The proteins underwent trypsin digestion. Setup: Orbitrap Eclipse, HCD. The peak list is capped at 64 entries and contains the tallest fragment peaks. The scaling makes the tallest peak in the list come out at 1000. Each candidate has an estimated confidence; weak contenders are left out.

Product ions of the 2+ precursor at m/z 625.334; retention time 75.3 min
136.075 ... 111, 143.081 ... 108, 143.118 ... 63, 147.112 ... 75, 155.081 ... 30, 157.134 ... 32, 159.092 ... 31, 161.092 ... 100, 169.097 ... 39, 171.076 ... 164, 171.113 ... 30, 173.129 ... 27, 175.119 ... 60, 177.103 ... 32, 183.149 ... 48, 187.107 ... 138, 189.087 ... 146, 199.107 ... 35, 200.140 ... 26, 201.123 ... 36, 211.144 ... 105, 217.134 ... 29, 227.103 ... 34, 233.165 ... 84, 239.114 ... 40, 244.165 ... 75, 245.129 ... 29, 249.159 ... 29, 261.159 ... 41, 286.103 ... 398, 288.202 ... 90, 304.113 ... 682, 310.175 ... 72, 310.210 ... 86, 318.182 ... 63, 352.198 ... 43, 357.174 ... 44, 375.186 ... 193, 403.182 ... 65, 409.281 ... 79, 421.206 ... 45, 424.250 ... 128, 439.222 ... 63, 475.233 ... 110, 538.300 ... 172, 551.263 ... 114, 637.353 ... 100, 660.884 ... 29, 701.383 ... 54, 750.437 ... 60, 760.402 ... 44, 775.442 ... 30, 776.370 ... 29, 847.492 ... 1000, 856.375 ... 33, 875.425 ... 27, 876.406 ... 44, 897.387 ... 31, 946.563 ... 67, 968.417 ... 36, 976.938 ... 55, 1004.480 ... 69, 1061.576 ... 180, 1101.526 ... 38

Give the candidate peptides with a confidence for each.
STDVPLVVEYK
How sure: firm, 99%
Alternative assignments: -

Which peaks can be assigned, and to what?
immonium Y (136.08); y1 (147.11); a2 (161.09); b2-H2O (171.08); int PL-CO (183.15); b2 (189.09); int PL (211.14); b3-H2O (286.10); b3 (304.11); y2 (310.18); int VPL (310.21); a4 (375.19); b4 (403.18); int VPLV (409.28); y3-H2O (421.21); y7++ (424.25); y3 (439.22); y5 (637.35); int PLVVEY (701.38); y6 (750.44); y7 (847.49); y8 (946.56); y9 (1061.58)

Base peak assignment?
The peak at m/z 847.492 is assigned to y7, which represents the last 7 residues (PLVVEYK), charge 1+.

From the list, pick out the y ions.
y1, y2, y3, y5, y6, y7, y8 and y9.